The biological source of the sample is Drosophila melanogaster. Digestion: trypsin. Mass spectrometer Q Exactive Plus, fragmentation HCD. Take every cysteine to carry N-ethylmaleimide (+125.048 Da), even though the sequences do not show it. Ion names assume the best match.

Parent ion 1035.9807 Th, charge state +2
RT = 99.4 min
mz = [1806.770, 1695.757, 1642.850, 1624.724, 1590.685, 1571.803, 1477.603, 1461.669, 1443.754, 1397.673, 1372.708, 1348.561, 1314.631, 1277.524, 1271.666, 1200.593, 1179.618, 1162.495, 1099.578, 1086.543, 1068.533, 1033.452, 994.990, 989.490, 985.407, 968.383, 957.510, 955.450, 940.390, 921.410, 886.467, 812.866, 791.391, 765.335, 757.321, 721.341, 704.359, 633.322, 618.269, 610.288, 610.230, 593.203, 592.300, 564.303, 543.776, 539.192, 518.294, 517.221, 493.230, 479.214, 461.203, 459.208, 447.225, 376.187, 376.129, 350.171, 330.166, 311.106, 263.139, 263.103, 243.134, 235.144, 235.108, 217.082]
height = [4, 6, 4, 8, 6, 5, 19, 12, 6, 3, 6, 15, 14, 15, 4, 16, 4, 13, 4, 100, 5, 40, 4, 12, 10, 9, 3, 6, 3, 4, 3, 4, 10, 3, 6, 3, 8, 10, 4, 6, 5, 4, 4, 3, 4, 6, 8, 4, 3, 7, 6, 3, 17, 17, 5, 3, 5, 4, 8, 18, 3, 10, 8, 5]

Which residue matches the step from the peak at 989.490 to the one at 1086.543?
Spacing 97.053 -> proline (P), residue mass 97.053.

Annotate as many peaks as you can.
1086.543: y10 | 263.103: b2 | 376.187: b3 | 447.225: b4 | 1200.593: y11 | 1314.631: y12 | 1162.495: b10-NH3 | 1461.669: y13 | 989.490: y9 | 633.322: y5 | 985.407: b8 | 791.391: y7 | 968.383: b8-NH3 | 704.359: y6 | 235.108: a2 | 518.294: y4 | 1624.724: y14 | 1695.757: y15 | 539.192: internal-YM(+15.99)NN | 757.321: b6 | 610.288: b5 | 1068.533: y10-H2O | 376.129: internal-M(+15.99)NN | 311.106: internal-YM(+15.99) | 812.866: y14++ | 543.776: y10++ | 921.410: b8-CH4SO | 1397.673: y13-CH4SO | 243.134: y2-H2O

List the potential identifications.
DFIAYM(+15.99)NNPPTSADRTEL
P(correct): 99%
Likely also present: YVSEIEADEPGNFTNCR, charge 2, m/z 1034.95; its peaks: 263.139: b2 | 350.171: b3 | 479.214: b4 | 517.221: y3 | 592.300: b5 | 618.269: y4 | 721.341: b6 | 765.335: y5 | 1033.452: y8 | 1277.524: y10 | 1348.561: y11 | 1477.603: y12 | 1590.685: y13 | 1806.770: y15